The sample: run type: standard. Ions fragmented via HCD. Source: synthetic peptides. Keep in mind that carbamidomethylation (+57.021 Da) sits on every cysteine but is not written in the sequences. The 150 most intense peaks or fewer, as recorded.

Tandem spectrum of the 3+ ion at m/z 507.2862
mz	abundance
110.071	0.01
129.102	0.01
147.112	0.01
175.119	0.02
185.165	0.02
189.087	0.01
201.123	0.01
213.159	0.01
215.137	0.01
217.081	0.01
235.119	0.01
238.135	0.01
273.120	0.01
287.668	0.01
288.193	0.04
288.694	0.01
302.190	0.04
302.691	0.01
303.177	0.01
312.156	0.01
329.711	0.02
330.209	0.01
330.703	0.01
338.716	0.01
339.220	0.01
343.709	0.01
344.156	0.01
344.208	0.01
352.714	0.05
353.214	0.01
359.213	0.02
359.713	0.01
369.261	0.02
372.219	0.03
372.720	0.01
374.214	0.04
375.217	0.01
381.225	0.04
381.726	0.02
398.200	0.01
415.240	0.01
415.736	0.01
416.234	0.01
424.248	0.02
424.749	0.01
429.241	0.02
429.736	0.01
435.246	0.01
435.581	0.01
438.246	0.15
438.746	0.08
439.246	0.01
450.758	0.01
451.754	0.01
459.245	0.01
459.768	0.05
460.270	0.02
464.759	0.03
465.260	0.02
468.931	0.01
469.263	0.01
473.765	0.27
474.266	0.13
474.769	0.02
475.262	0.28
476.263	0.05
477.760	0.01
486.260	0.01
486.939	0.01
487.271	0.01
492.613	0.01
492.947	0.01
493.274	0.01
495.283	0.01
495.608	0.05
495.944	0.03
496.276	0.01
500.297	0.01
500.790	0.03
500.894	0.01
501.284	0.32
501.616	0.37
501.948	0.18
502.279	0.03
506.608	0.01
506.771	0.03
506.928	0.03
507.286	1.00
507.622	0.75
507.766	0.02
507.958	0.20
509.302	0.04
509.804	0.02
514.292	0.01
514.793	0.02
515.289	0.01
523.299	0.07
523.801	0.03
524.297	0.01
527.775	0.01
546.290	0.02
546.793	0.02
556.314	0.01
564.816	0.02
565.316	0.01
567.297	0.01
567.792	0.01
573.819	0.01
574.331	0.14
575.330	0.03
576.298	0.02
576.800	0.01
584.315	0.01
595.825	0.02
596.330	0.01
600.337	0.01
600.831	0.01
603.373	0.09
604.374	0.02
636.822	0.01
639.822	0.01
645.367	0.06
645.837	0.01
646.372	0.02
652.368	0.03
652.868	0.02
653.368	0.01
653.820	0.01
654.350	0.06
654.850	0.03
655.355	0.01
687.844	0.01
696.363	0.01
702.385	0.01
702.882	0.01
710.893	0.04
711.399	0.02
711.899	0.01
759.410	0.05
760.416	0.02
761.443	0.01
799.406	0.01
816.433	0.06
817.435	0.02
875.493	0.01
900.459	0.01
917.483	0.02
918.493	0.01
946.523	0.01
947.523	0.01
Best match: VLRPHTGNAVTAQR
Conf.: very strong, 99%
Also possible: none
Formula: C64H110N24O19
Error: -0.7 ppm
Backbone bonds with an ion: 13 of 13
Neutral mass: 1518.837 Da
Residues the ladder does not order: none
Marked peaks: 110.071 [H immonium], 175.119 [y1], 185.165 [a2], 201.123 [int(VT)], 213.159 [b2], 235.119 [int(PH)], 238.135 [y4^2], 273.120 [int(TGN)], 287.668 [y5^2], 302.190 [b5^2], 302.691 [b5^2 isotope], 303.177 [y2], 343.709 [b6-H2O^2], 344.156 [int(TGNA)], 344.208 [b6-H2O^2 isotope], 352.714 [b6^2], 353.214 [b6^2 isotope], 369.261 [b3], 372.219 [b7-H2O^2], 372.720 [b7-H2O^2 isotope], 374.214 [y3], 375.217 [y3 isotope], 381.225 [b7^2], 381.726 [b7^2 isotope], 429.241 [b8-H2O^2], 429.736 [b8-NH3^2], 438.246 [b8^2], 438.746 [b8^2 isotope], 439.246 [b8^2 2nd isotope], 459.245 [y9^2], 464.759 [b9-H2O^2], 465.260 [b9-H2O^2 isotope], 473.765 [b9^2], 474.266 [y13^3], 475.262 [y4], 476.263 [y4 isotope], 501.284 [prec-H2O^3], 501.616 [prec-NH3^3], 501.948 [prec-NH3^3 isotope], 502.279 [prec-NH3^3 2nd isotope], 507.286 [prec^3], 507.622 [prec^3 isotope], 507.958 [prec^3 2nd isotope], 514.292 [b10-H2O^2], 523.299 [b10^2], 523.801 [b10^2 isotope], 527.775 [y10^2], 564.816 [b11-H2O^2], 565.316 [b11-H2O^2 isotope], 567.297 [y11-H2O^2], 567.792 [y11-NH3^2], 573.819 [b11^2], 574.331 [y5], 575.330 [y5 isotope], 576.298 [y11^2], 576.800 [y11^2 isotope], 600.337 [b12-H2O^2], 600.831 [b12-NH3^2], 603.373 [b5], 604.374 [b5 isotope], 645.367 [y6], 645.837 [y12-NH3^2], 646.372 [y6 isotope], 654.350 [y12^2], 654.850 [y12^2 isotope], 655.355 [y12^2 2nd isotope], 702.385 [y13-NH3^2], 702.882 [y13-NH3^2 isotope], 710.893 [y13^2], 711.399 [y13^2 isotope], 711.899 [y13^2 2nd isotope], 759.410 [y7], 760.416 [y7 isotope], 761.443 [b7], 799.406 [y8-NH3], 816.433 [y8], 817.435 [y8 isotope], 875.493 [b8], 900.459 [y9-NH3], 917.483 [y9], 918.493 [y9 isotope], 946.523 [b9], 947.523 [b9 isotope]